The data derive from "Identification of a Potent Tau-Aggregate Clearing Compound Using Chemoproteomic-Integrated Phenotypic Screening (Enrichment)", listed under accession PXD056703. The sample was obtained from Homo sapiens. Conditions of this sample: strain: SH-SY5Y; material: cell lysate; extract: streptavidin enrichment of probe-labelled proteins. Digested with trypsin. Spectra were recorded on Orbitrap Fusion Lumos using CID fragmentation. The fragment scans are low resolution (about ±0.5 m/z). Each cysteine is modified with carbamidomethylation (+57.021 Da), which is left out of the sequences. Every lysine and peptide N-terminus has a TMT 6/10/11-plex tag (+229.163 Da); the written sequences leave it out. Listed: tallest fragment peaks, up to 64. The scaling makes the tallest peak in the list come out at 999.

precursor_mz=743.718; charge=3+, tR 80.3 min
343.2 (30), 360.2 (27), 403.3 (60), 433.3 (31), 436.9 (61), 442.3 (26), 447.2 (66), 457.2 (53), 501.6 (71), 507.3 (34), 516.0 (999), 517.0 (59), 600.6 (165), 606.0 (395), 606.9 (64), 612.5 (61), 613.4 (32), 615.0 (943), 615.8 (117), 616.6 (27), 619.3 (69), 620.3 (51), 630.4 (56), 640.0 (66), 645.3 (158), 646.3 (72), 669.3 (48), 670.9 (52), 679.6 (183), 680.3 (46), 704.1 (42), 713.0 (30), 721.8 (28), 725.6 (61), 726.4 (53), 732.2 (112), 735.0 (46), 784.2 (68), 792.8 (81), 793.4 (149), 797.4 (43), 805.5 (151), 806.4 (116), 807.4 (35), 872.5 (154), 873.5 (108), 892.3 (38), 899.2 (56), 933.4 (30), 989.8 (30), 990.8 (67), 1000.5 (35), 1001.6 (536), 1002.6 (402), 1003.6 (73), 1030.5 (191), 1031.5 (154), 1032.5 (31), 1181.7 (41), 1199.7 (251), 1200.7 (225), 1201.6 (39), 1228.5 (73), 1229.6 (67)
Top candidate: VISTLEEPTPQCPTSQGR
Estimated probability: 0.99
Modified residues: only the fixed ones | Molecular formula: C91[13C]4H158N25[15N]O33S | Calculated monoisotopic mass: 2228.1310 Da | Backbone bonds with an ion: 10 of 17 | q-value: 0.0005 | Species: Homo sapiens | Observed mass: 2228.132 Da | Residues the ladder does not order: V1-I2, S3-T4, L5-E6, P8-T9, P13-T14, Q16-R18
Fragment annotation: y3 360.2; b2 442.3; y4 447.2; y9++ 516.0; b9++ 600.6; y11-H2O++ 606.0; y11++ 615.0; b4 630.4; y6 645.3; y6 isotope 646.3; y12++ 679.6; b11++ 713.0; b12++ 792.8; y7 805.5; b6 872.5; b6 isotope 873.5; y8 933.4; b7 1001.6; b7 isotope 1002.6; y9 1030.5; y9 isotope 1031.5; b9-H2O 1181.7; b9 1199.7; b9 isotope 1200.7; y11 1228.5; y11 isotope 1229.6